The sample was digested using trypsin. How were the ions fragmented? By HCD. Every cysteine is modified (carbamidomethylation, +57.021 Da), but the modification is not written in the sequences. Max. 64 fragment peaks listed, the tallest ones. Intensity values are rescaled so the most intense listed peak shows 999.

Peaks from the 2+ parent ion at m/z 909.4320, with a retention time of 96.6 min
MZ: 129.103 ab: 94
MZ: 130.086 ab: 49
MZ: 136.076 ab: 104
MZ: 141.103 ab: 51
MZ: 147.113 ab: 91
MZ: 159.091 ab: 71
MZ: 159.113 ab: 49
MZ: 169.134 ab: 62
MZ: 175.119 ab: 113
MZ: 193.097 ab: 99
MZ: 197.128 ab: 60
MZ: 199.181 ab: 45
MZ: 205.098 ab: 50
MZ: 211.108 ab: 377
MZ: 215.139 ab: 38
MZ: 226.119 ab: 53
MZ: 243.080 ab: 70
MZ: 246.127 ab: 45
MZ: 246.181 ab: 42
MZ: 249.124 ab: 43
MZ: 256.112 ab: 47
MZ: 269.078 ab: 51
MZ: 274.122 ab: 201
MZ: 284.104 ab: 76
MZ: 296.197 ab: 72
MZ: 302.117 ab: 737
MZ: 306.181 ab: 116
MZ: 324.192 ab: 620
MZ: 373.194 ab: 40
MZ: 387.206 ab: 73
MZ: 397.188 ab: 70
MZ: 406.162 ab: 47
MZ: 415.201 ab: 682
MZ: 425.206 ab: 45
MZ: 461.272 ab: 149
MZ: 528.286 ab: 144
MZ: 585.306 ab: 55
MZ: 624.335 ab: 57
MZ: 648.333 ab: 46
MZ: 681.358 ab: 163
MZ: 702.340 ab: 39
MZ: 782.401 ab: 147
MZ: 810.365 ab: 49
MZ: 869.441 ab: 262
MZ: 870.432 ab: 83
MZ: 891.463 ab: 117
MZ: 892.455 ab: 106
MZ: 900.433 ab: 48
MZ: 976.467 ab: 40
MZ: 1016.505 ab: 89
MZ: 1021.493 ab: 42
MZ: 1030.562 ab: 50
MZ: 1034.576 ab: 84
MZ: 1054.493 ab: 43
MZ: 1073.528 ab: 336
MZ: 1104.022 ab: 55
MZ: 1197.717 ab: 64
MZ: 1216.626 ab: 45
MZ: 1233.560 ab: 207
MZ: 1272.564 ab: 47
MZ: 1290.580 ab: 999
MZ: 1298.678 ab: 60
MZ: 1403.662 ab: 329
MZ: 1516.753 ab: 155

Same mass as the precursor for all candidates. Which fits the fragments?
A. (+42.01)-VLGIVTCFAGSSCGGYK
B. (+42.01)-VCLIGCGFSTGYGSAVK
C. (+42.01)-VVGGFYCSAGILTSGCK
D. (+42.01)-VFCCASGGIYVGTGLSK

B fits best. Match counts for b and y ions: 1 for A, 18 for B, 1 for C and 1 for D.

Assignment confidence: very likely, 85%
Assigned peaks: 147.113 (y1); 246.181 (y2); 461.272 (y5); 624.335 (y6); 681.358 (y7); 782.401 (y8); 869.441 (y9); 1016.505 (y10); 1073.528 (y11); 1233.560 (y12); 1290.580 (y13); 1403.662 (y14); 702.340 (y14^2); 1516.753 (y15); 302.117 (b2); 415.201 (b3); 528.286 (b4); 585.306 (b5); 129.103 (y1-18); 130.086 (y1-17); 1272.564 (y13-18); 284.104 (b2-18); 397.188 (b3-18); 274.122 (a2); 387.206 (a3); 900.433 (p-18^2); 205.098 (internal GF); 136.076 (immonium Y)